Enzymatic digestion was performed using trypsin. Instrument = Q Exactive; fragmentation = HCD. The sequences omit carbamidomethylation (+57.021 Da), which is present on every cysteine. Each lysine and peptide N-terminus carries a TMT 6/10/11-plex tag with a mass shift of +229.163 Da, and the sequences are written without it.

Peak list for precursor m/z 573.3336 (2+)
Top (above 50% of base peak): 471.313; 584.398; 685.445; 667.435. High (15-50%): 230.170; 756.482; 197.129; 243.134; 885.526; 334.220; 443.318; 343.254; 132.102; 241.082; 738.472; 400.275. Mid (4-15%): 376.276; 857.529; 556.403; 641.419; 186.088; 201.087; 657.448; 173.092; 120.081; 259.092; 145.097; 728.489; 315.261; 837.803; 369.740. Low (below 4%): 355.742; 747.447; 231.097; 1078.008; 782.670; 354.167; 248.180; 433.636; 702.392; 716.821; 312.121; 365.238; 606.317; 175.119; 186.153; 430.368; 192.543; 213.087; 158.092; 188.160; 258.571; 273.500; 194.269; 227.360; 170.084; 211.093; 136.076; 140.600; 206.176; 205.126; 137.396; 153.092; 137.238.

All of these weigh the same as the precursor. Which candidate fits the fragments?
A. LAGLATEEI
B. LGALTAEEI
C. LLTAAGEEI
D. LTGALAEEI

Select B (LGALTAEEI). How many b and y ions does each candidate match? 6 for A, 8 for B, 4 for C and 5 for D.

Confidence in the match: very high, 99%
Labelled peaks: 132.102 y1; 343.254 b1; 400.275 b2; 471.313 b3; 584.398 b4; 685.445 b5; 756.482 b6; 885.526 b7; 243.134 y2-18; 667.435 b5-18; 738.472 b6-18; 315.261 a1; 443.318 a3; 556.403 a4; 657.448 a5; 728.489 a6; 857.529 a7; 145.097 int TA-28; 173.092 int TA; 201.087 int AE; 231.097 int EE-28; 241.082 int EE-18; 259.092 int EE; 230.170 whole tag